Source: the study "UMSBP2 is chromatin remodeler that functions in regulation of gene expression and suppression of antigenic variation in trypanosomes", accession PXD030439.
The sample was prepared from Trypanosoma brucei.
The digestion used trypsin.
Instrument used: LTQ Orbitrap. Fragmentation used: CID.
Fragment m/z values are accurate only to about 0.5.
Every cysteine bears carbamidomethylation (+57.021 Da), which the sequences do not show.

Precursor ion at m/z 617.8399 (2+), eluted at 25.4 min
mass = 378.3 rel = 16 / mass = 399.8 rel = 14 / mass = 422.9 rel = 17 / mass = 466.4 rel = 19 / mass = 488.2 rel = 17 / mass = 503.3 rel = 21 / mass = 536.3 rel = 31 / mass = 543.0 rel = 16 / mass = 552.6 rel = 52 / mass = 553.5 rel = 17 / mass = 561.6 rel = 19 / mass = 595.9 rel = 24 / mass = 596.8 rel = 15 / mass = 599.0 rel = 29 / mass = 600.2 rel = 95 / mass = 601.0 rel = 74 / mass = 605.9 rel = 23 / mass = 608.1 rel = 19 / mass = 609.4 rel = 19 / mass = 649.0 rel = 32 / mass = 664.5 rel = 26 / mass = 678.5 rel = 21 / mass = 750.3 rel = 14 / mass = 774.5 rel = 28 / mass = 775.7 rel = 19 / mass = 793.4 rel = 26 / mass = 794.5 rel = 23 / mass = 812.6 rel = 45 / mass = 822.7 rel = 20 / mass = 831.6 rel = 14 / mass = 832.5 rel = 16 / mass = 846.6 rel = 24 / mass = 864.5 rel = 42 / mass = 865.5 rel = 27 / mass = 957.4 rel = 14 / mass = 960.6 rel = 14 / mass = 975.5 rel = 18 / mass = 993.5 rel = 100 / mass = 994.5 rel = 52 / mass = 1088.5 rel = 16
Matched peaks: 536.3 y4; 664.5 y5 +K; 793.4 y6 +E; 864.5 y7 +A; 993.5 y8 +E; 812.6 b7; 1088.5 b9 +FE; 865.5 y7 isotope; 994.5 y8 isotope
Assignment: LQEAEKIFEK, probability 0.99
Calculated mass: 1233.6605 Da
Explained intensity: 32%
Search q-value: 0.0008
Precursor neutral mass: 1233.665 Da